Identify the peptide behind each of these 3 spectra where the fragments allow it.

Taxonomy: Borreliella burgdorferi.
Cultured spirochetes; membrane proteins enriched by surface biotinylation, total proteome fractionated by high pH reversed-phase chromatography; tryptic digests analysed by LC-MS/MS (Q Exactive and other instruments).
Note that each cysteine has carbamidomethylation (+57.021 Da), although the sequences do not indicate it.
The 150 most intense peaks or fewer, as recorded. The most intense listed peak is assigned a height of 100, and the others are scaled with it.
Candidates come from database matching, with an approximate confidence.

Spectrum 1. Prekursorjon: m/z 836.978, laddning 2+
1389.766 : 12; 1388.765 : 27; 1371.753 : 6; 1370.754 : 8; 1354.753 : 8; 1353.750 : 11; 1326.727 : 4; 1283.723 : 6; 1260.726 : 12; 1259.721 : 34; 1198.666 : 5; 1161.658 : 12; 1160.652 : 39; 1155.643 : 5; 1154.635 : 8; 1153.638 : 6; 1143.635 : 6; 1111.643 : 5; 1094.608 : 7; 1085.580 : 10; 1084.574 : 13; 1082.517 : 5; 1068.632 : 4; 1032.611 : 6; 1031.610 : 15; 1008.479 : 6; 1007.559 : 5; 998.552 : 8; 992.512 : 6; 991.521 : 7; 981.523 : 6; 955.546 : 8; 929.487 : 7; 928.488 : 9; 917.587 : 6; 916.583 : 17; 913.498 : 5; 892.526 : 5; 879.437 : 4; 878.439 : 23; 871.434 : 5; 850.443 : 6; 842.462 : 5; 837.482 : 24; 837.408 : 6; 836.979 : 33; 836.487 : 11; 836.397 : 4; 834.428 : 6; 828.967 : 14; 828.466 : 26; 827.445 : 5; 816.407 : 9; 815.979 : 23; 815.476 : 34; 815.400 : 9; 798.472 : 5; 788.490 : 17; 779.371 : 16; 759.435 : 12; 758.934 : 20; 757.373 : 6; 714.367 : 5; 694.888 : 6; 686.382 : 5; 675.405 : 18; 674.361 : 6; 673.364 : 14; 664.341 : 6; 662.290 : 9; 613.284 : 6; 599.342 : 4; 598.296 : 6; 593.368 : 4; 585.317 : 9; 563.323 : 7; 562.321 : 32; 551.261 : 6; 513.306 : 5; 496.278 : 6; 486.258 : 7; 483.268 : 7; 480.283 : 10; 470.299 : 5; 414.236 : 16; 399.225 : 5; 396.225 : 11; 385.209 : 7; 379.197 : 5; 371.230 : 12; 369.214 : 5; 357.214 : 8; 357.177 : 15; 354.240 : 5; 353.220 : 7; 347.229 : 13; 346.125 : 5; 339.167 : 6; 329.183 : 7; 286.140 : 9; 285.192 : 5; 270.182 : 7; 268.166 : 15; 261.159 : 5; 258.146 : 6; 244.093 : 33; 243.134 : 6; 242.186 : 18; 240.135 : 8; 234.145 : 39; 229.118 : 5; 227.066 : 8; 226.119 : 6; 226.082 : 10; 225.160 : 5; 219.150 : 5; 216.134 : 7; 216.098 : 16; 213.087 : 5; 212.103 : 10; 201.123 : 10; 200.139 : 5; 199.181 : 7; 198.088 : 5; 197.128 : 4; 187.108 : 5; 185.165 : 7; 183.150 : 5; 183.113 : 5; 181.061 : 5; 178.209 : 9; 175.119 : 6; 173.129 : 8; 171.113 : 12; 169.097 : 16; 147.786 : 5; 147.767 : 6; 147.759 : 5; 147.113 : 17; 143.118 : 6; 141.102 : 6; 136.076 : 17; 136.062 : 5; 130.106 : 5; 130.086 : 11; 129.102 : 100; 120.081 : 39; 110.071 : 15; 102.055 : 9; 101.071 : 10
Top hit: [Acetyl]-LKEVEDKLISQLSK as its M+1 isotope, probability 0.99
Order taken from the database: none
Interpreted peaks: y1 at 147.113 | y2 at 234.145 | y3 at 347.229 | y5 at 562.321 | y6 at 675.405 | y7 at 788.490 | y8 at 916.583 | y9 at 1031.610 | y10 at 1160.652 | y11 at 1259.721 | y12 at 1388.765 | y12++ at 694.888 | y13++ at 758.934 | b10++ at 599.342 | y1-H2O at 129.102 | y1-NH3 at 130.086 | y2-H2O at 216.134 | y10-NH3 at 1143.635 | y12-H2O at 1370.754 | p++ at 836.487 | int ISQ at 329.183 | int KEV at 357.214 | int DKLI at 470.299 | int KEVE at 486.258 | imm. Q at 101.071 | imm. E at 102.055 | y1-H2O isotope at 130.106 | y5 isotope at 563.323 | y13++ isotope at 759.435 | p++ isotope at 836.979 | p++ 2nd isotope at 837.482 | y8 isotope at 917.587 | y9 isotope at 1032.611 | y10 isotope at 1161.658 | y11 isotope at 1260.726 | y12-H2O isotope at 1371.753 | y12 isotope at 1389.766

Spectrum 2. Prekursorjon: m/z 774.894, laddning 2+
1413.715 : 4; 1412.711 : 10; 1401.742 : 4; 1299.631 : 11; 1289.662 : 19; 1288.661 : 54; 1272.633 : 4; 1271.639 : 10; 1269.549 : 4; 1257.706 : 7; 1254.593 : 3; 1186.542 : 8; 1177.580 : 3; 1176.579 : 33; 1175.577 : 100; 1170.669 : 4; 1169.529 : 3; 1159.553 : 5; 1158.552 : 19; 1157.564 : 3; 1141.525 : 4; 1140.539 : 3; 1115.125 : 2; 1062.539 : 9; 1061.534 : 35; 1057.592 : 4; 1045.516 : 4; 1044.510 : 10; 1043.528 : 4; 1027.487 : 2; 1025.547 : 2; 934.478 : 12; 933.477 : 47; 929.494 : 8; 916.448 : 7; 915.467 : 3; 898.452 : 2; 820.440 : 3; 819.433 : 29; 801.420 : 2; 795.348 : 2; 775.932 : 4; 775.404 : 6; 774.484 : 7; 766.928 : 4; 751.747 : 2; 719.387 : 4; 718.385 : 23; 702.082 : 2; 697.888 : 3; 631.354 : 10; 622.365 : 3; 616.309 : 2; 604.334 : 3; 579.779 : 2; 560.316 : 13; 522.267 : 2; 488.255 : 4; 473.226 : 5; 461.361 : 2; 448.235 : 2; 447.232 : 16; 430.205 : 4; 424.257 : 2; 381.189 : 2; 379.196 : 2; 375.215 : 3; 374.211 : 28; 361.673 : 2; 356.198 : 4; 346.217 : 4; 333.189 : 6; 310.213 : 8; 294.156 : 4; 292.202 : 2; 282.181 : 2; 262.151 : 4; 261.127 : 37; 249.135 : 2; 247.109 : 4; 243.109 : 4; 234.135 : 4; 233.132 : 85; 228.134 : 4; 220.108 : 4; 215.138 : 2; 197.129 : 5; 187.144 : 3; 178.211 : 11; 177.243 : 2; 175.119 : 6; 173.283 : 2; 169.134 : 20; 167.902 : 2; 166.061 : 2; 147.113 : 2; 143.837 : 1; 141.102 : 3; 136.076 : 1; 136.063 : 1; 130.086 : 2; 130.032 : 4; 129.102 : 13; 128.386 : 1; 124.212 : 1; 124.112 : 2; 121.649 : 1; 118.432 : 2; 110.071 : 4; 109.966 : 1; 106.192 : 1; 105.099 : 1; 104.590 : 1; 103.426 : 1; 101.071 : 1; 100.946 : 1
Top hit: no reliable match

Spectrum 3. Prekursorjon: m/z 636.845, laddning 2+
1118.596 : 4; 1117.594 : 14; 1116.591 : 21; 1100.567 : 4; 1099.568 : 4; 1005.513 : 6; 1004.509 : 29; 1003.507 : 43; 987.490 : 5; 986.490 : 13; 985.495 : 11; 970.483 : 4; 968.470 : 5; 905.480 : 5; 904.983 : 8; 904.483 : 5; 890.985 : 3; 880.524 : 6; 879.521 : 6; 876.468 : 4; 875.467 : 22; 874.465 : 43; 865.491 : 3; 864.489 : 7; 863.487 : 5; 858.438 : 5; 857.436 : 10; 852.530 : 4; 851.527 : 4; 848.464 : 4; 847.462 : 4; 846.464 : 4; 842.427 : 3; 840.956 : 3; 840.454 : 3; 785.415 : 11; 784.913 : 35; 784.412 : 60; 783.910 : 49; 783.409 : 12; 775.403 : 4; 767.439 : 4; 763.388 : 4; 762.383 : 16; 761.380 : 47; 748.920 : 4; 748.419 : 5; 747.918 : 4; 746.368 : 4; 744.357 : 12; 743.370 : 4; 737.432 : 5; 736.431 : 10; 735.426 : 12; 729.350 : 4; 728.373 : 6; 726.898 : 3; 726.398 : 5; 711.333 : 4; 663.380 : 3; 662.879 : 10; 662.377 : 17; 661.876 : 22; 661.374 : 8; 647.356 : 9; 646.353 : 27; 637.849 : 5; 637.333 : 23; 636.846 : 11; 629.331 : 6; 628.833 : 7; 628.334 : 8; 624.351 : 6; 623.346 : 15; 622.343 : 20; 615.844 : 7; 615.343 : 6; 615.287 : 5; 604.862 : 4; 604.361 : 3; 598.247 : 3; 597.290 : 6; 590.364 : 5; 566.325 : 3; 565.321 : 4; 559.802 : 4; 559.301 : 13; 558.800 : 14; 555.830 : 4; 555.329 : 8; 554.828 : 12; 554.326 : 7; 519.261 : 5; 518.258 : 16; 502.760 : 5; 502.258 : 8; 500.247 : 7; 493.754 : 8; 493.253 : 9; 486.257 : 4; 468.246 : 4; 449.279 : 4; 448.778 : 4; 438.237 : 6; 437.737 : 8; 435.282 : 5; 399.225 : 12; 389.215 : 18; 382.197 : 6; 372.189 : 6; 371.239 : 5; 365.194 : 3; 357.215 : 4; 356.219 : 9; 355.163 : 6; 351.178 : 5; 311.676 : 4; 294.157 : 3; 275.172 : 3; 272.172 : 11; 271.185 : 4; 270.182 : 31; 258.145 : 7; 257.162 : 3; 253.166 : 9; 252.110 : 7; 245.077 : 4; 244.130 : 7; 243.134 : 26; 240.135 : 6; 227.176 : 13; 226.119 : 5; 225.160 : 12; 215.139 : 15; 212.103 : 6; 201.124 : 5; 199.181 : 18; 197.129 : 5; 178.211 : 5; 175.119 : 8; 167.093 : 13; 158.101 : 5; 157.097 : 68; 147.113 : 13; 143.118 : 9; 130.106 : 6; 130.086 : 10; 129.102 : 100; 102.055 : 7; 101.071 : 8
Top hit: [Acetyl]-ILEIDKENQK as its M+1 isotope, probability 0.99
Order taken from the database: none
Interpreted peaks: y1 at 147.113 | y2 at 275.172 | y3 at 389.215 | y4 at 518.258 | y5 at 646.353 | y6 at 761.380 | y7 at 874.465 | y7++ at 437.737 | y8 at 1003.507 | y8++ at 502.258 | y9 at 1116.591 | y9++ at 558.800 | y1-H2O at 129.102 | y1-NH3 at 130.086 | y2-H2O at 257.162 | y2-NH3 at 258.145 | y3-NH3 at 372.189 | y4-H2O at 500.247 | y6-H2O at 743.370 | y6-NH3 at 744.357 | y7-NH3 at 857.436 | y8-H2O at 985.495 | y8-NH3 at 986.490 | y8-H2O++ at 493.253 | y9-NH3 at 1099.568 | int LEI at 356.219 | int IDK at 357.215 | int EIDK at 486.257 | imm. Q at 101.071 | imm. E at 102.055 | y1-H2O isotope at 130.106 | y7++ isotope at 438.237 | y8-H2O++ isotope at 493.754 | y8++ isotope at 502.760 | y4 isotope at 519.261 | y9++ isotope at 559.301 | y9++ 2nd isotope at 559.802 | y5 isotope at 647.356 | y6 isotope at 762.383 | y6 2nd isotope at 763.388 | y7-NH3 isotope at 858.438 | y7 isotope at 875.467 | y7 2nd isotope at 876.468 | y8-NH3 isotope at 987.490 | y8 isotope at 1004.509 | y8 2nd isotope at 1005.513 | y9-NH3 isotope at 1100.567 | y9 isotope at 1117.594 | y9 2nd isotope at 1118.596